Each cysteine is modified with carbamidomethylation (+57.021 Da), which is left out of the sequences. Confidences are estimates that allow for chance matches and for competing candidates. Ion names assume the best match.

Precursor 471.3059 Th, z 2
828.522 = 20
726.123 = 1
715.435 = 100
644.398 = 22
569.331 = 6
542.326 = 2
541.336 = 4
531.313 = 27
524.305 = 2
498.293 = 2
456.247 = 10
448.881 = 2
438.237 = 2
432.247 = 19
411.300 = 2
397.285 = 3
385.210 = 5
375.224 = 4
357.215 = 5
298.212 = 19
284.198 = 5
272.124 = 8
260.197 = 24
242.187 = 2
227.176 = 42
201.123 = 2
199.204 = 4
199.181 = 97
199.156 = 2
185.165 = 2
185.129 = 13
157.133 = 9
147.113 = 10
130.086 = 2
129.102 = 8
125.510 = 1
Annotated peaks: {"y1": 147.113, "y2": 260.197, "y3": 375.224, "y4": 432.247, "y5": 531.313, "y6": 644.398, "y7": 715.435, "y8": 828.522, "b2": 227.176, "b3": 298.212, "b4": 411.300, "y1-H2O": 129.102, "y1-NH3": 130.086, "y2-H2O": 242.187, "y3-H2O": 357.215, "a2": 199.181, "int(LA-CO)": 157.133, "int(LA)": 185.129, "int(VGD)": 272.124, "int(ALV)": 284.198, "int(LVGD)": 385.210, "int(LALV)": 397.285}
Peptide call: LLALVGDIK
Conf.: 0.99
Next best: none close
Formula: C44H80N10O12; Theoretical neutral mass: 940.5957 Da; Error: +1.6 ppm; Explained intensity: 91%; Bond coverage: 8 of 8; Protein's organism: Ramazzottius varieornatus

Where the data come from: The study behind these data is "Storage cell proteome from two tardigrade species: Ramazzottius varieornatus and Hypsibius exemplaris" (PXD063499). The study covers Ramazzottius varieornatus and Hypsibius exemplaris. The sample: material: storage cells; treatment: starved 48 h. The digesting enzyme was trypsin. Acquired on Orbitrap Exploris 480 with HCD.